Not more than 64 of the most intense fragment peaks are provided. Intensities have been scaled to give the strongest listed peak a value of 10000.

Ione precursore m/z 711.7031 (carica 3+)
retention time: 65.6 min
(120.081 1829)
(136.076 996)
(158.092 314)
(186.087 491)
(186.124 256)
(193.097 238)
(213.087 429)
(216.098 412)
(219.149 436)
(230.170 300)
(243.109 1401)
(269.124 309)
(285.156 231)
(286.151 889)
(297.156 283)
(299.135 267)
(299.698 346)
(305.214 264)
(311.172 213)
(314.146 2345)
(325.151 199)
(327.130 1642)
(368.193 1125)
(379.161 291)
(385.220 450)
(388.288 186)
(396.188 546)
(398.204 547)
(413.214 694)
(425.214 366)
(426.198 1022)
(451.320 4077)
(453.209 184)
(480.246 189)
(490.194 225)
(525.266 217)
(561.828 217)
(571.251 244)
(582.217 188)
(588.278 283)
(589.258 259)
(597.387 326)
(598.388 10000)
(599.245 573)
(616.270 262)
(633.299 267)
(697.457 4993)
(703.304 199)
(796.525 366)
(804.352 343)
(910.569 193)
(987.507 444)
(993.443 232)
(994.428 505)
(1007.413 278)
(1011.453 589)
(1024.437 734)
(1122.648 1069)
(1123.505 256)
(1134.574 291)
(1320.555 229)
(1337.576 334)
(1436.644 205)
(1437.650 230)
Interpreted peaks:
* 451.32 = y1+ +K[TMTpro]
* 598.39 = y2+ +F
* 299.70 = y2++
* 697.46 = y3+ +V
* 796.53 = y4+ +V
* 910.57 = y5+ +N
* 1122.65 = y7+ +PD
* 561.83 = y7++
* 243.11 = b3+ +GAN
* 314.15 = b4+ +A
* 413.21 = b5+ +V
* 633.30 = b7+ +GY
* 1011.45 = b10+ +TNY
* 1337.58 = b13+ +PDN
* 1436.64 = b14+ +V
* 396.19 = b5-NH3+
* 453.21 = b6-NH3+
* 616.27 = b7-NH3+
* 993.44 = b10-H2O+
* 994.43 = b10-NH3+
* 1320.56 = b13-NH3+
* 286.15 = a4+
* 385.22 = a5+
* 158.09 = internal AN-CO
* 186.09 = internal AN
* 213.09 = internal PD
* 216.10 = internal TN
* 285.16 = internal NAV
* 327.13 = internal PDN
* 379.16 = internal YTN
* 426.20 = internal PDNV
* 490.19 = internal NYPD
* 525.27 = internal PDNVV
* 120.08 = immonium F
* 136.08 = immonium Y
* 305.21 = cleaved tag
* 1437.65 = b14+ isotope
Candidate: GANAVGYTNYPDNVVFK[TMTpro]
Confidence in the match: high
Chemical formula: C91[13C]7H146N22[15N]2O29; Share of listed intensity explained: 81%; Bond coverage: 10 of 16; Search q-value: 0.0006; Residues the ladder does not order: G1-N3, G6-Y7, T8-Y10, P11-D12

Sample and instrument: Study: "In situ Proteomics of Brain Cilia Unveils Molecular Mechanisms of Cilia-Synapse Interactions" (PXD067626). The analysed material came from Mus musculus. The sample: extract: streptavidin-enriched biotinylated proteins; fraction: fraction 3. Proteins were digested with trypsin. The fragments were produced by HCD.